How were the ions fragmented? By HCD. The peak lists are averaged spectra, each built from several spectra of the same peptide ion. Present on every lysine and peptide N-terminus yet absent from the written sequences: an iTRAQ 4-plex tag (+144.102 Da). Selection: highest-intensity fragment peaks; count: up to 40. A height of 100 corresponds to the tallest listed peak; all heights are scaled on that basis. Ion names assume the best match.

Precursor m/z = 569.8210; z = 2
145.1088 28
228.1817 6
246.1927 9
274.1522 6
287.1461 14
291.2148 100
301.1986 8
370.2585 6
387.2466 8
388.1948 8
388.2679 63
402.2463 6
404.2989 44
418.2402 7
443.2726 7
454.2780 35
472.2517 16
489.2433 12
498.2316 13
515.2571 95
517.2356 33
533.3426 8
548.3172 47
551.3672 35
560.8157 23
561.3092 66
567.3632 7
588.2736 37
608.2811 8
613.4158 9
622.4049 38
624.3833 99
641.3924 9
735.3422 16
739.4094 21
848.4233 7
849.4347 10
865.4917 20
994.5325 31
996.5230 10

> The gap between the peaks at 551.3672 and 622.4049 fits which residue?
Subtraction gives 71.0377, which matches the residue mass of alanine (A) (71.0371).

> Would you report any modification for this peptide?
The answer is no.

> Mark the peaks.
whole tag = 145.11, b1 = 274.15, y1 = 291.21, b2 = 388.19, y2 = 404.30, a3 = 489.24, b3 = 517.24, y3 = 551.37, prec-18^2 = 560.82, prec-17^2 = 561.31, b4 = 588.27, y4 = 622.40, b5 = 735.34, b6 = 848.42, y6 = 865.49

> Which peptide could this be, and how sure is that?
ENEAFLK
Confidence: near certain

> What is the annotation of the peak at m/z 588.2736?
The annotation at m/z 588.2736 is b4, which stands for the first 4 residues (ENEA), charge 1+.

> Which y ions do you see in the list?
y1, y2, y3, y4 and y6.

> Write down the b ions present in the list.
b1, b2, b3, b4, b5 and b6.